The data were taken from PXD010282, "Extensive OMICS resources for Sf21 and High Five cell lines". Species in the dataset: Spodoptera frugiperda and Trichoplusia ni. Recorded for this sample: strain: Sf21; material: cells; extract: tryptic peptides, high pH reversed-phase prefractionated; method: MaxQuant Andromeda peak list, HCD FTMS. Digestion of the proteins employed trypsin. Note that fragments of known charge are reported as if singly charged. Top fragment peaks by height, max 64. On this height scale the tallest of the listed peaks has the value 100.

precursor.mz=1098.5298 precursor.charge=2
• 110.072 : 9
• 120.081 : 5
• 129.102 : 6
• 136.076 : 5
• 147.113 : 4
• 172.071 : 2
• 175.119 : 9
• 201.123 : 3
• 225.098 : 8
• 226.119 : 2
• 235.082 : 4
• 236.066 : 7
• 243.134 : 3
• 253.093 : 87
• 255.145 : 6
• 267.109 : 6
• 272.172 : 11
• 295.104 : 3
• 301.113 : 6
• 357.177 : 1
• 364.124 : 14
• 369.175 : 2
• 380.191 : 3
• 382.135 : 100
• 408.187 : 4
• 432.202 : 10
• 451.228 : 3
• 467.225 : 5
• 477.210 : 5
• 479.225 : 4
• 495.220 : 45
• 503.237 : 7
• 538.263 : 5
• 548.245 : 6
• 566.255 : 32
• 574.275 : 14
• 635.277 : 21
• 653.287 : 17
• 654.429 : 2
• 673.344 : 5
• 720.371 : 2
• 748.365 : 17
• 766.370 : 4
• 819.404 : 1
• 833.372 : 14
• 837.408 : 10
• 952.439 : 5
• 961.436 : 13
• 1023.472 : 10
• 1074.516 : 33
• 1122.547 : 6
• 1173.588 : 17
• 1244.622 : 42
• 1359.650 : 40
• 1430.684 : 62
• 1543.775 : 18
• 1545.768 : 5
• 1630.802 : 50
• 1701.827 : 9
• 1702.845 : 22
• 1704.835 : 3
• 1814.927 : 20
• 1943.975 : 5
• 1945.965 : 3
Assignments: {"175.119": "y1", "272.172": "y2", "432.202": "y3", "503.237": "y4", "574.275": "y5", "673.344": "y6", "833.372": "y7", "961.436": "y8", "1074.516": "y9", "1173.588": "y10", "1244.622": "y11", "1359.650": "y12", "1430.684": "y13", "1543.775": "y14", "1630.802": "y15", "1701.827": "y16", "1814.927": "y17", "1943.975": "y18", "253.093": "b2", "382.135": "b3", "495.220": "b4", "566.255": "b5", "653.287": "b6", "766.370": "b7", "837.408": "b8", "952.439": "b9", "1023.472": "b10", "1122.547": "b11", "255.145": "y2-NH3", "235.082": "b2-H2O", "364.124": "b3-H2O", "477.210": "b4-H2O", "548.245": "b5-H2O", "635.277": "b6-H2O", "748.365": "b7-H2O", "819.404": "b8-H2O", "225.098": "a2", "467.225": "a4", "538.263": "a5", "201.123": "int. SL", "243.134": "int. EL", "267.109": "int. HE", "357.177": "int. ADAV", "380.191": "int. HEL", "451.228": "int. HELA", "110.072": "immonium H"}
Possible sequences:
1) DHELASLADAVLQC(cam)VAAC(cam)PR (very strong)
Mods: carbamidomethylation on C14 and carbamidomethylation on C18
Elemental formula: C91H150N28O31S2
Mass error: -0.6 ppm
Share of listed intensity explained: 91%
Precursor neutral mass: 2195.045 Da
Residues whose order the peaks leave open: D1-H2